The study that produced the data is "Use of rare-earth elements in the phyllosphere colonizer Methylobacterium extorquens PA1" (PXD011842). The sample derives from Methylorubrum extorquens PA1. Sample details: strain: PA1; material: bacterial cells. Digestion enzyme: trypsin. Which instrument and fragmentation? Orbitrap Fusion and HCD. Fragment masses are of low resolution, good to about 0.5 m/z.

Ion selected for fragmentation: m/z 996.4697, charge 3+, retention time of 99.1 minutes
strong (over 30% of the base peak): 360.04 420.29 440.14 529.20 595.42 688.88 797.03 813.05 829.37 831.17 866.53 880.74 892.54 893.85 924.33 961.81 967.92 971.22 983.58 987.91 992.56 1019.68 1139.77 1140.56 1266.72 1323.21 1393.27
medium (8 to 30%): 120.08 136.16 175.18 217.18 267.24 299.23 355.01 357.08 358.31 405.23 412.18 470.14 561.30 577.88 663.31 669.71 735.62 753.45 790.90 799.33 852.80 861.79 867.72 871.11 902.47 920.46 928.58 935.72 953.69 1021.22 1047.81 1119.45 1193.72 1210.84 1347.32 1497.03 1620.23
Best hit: MLTQSGTTVPGSDTAFLSDADPLSAFSDR
Probability: 60%
Lower-ranked matches: anything else (confidence 40%)
Neutral mass: 2986.387 Da
Fragment ions: 120.08 = F immonium; 175.18 = y1; 217.18 = a2; 561.30 = b5; 595.42 = y5; 688.88 = b14++; 892.54 = y8; 902.47 = b9-NH3; 1193.72 = y11